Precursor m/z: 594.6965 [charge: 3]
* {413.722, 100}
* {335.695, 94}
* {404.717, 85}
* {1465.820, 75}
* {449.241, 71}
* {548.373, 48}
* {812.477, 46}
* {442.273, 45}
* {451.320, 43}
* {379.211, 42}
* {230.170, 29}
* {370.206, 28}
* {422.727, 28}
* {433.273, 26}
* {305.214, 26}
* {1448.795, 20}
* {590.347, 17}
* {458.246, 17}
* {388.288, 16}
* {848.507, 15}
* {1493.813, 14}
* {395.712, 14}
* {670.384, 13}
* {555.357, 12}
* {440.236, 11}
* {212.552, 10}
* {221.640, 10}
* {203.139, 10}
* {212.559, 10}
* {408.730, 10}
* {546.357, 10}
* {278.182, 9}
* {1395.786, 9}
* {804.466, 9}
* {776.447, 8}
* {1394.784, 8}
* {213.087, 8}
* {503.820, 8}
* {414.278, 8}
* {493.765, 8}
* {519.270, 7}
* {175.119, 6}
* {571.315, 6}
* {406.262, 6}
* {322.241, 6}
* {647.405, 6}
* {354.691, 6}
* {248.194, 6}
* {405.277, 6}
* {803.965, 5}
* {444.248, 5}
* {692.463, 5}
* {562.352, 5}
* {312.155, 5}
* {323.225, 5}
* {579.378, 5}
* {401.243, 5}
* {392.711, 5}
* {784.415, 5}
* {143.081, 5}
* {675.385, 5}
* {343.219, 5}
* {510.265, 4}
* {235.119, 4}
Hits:
- [+304.2071]-QLTEGTRLQK[+304.2071] (0.90)
Chemical formula: C65[13C]14H138N18[15N]4O23
Calculated monoisotopic mass: 1781.0656 Da
Precursor error: +1.1 ppm
Species: Rattus norvegicus
Neutral mass: 1781.068 Da
Peaks accounted for:
451.320	y1
433.273	b1
305.214	cleaved tag
546.357	b2
776.447	b4
503.820	y6++
647.405	b3
405.277	a1
692.463	y3
562.352	y2-NH3
579.378	y2

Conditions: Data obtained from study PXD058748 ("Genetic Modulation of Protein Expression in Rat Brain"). The sample was prepared from Rattus norvegicus. Conditions of this sample: material: whole brain. Proteolysis was carried out with trypsin. Instrument used: Orbitrap Fusion. Fragmentation used: HCD.